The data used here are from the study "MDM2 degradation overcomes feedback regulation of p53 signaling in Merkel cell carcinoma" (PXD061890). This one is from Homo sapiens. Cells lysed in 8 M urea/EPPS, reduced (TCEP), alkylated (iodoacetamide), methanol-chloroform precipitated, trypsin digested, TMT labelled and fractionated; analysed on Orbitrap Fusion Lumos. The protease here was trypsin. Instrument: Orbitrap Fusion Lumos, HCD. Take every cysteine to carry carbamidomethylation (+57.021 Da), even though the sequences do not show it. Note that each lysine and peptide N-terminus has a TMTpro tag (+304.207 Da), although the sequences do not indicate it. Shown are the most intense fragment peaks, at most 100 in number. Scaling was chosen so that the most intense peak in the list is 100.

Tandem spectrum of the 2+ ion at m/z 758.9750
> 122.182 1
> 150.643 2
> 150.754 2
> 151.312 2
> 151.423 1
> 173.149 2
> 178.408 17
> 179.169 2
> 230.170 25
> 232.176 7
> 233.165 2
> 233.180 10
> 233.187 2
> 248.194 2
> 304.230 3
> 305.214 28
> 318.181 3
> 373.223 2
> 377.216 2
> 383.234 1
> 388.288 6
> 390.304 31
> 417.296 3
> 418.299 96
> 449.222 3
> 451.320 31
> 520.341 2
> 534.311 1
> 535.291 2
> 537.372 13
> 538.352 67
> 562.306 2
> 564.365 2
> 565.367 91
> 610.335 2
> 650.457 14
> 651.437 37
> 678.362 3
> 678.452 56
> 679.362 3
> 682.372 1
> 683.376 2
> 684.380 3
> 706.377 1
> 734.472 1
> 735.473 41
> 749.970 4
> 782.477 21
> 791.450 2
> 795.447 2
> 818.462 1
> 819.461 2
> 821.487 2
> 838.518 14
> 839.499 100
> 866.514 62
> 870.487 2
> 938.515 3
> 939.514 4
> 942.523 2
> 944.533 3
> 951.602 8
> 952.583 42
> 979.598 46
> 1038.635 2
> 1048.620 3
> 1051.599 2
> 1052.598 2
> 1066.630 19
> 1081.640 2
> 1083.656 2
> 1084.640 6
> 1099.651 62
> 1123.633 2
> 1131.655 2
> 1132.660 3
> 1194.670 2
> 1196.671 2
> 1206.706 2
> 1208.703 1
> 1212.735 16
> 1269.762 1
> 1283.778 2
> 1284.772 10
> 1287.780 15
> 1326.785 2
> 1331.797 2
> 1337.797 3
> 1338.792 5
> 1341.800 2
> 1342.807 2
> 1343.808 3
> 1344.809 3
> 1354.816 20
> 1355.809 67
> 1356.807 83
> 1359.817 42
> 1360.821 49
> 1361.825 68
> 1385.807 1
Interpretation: LFIGMISK
Certainty: 99%
Mods: only the fixed ones | Molecular formula: C59[13C]14H123N11[15N]4O16S | Precursor mass error: +0.7 ppm | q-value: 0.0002 | Protein: CUGBP Elav-like family member 1 (CELF1, Q92879) | Protein positions: 110-117 | Measured neutral mass: 1515.935 Da | Residues the ladder does not order: none
Assigned peaks: 451.320 = y1, 538.352 = y2, 651.437 = y3, 782.477 = y4, 839.499 = y5, 952.583 = y6, 1099.651 = y7, 418.299 = b1, 565.367 = b2, 678.452 = b3, 735.473 = b4, 866.514 = b5, 979.598 = b6, 1066.630 = b7, 520.341 = y2-H2O, 821.487 = y5-H2O, 1081.640 = y7-H2O, 1048.620 = b7-H2O, 390.304 = a1, 537.372 = a2, 650.457 = a3, 838.518 = a5, 951.602 = a6, 1038.635 = a7, 749.970 = p-H2O 2+, 318.181 = FIG internal, 449.222 = FIGM internal, 305.214 = intact tag